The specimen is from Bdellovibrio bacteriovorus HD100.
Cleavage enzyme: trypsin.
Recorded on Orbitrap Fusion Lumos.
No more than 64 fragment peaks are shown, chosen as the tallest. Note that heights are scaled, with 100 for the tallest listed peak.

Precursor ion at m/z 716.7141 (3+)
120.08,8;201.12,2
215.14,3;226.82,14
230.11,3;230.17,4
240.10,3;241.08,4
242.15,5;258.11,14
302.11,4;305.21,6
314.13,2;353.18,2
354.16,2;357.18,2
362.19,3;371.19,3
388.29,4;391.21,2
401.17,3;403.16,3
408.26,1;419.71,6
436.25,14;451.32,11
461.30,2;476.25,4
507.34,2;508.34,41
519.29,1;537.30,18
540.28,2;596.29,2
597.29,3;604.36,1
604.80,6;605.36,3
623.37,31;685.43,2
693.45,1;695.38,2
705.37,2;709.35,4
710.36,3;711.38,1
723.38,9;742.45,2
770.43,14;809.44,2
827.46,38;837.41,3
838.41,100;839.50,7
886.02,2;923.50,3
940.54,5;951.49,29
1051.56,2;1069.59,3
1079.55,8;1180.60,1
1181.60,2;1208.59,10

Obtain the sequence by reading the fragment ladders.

The neutral mass calculated from the precursor m/z 716.7141 and charge 3+ is 2147.120 Da.

With water plus a proton (19.018) as the starting point, the y ladder from the C-terminus reads:
y1 451.32: +432.30 = K(+304.21)
y2 508.34: +57.02 = G
y3 623.37: +115.03 = D
y4 770.43: +147.06 = F
y5 827.46: +57.03 = G
y6 940.54: +113.08 = L/I
y7 1069.59: +129.05 = E
From the final y ion to the full peptide (MH+): 1078.54 = an open gap

Series: b; read from: N-terminus; start: a proton (1.007):
b1 436.25: +435.24 = M with the terminal +304.21
b2 537.30: +101.05 = T
b3 723.38: +186.08 = W
b4 838.41: +115.03 = D
b5 951.49: +113.08 = L/I
b6 1079.55: +128.06 = Q
b7 1208.59: +129.04 = E

Matched peptide: [TMTpro]-MTWDIQEIGFDGK[TMTpro]. Calculated mass: 2147.122 Da. The mass differences alone cannot distinguish L from I.

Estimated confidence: 99%
Fragment assignments:
120.08,imm F
230.11,int(QE-CO)
240.10,int(QE-H2O)
242.15,int(IQ)
258.11,int(QE)
302.11,int(WD)
305.21,tag ion
353.18,int(IQE-H2O)
357.18,int(DIQ)
371.19,int(IQE)
403.16,int(TWD)
408.26,a1
436.25,b1
451.32,y1
508.34,y2
519.29,b2-H2O
537.30,b2
605.36,y3-H2O
623.37,y3
695.38,a3
705.37,b3-H2O
723.38,b3
770.43,y4
809.44,y5-H2O
827.46,y5
838.41,b4
923.50,a5
940.54,y6
951.49,b5
1051.56,a6
1069.59,y7
1079.55,b6
1180.60,a7
1181.60,a7 13C
1208.59,b7